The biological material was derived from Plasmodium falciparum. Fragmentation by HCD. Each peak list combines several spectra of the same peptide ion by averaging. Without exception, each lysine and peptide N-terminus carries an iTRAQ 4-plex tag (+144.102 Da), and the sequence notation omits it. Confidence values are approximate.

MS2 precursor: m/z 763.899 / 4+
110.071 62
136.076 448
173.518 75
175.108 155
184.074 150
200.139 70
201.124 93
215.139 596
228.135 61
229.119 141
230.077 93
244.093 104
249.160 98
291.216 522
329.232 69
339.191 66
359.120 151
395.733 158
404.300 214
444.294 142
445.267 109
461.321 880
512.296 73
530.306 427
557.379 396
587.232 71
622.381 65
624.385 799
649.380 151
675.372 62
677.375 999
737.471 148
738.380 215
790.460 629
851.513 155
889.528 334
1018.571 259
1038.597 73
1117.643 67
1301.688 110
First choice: ALSNFLVEVDNEYITDSFNLYGLK
Certainty: 99%
Modified residues: only the fixed ones; Chemical formula: C135[13C]6H214N30[15N]2O43; Monoisotopic mass: 3051.5685 Da; Cleavages seen: 14 of 23; Order taken from the database: A1-L2, S3-N4, D10-I14, T15-F18
Peaks accounted for:
| m/z | ion |
|---|---|
| 291.216 | y1 |
| 404.300 | y2 |
| 461.321 | y3 |
| 624.385 | y4 |
| 737.471 | y5 |
| 851.513 | y6 |
| 1301.688 | y10 |
| 329.232 | b2 |
| 530.306 | b4 |
| 677.375 | b5 |
| 790.460 | b6 |
| 889.528 | b7 |
| 1018.571 | b8 |
| 1117.643 | b9 |
| 444.294 | y3-NH3 |
| 512.296 | b4-H2O |
| 649.380 | a5 |
| 200.139 | internal NL-CO |
| 201.124 | internal LS |
| 215.139 | internal IT |
| 228.135 | internal NL |
| 229.119 | internal VE |
| 230.077 | internal DN |
| 244.093 | internal NE |
| 359.120 | internal DNE |
| 136.076 | imm. Y |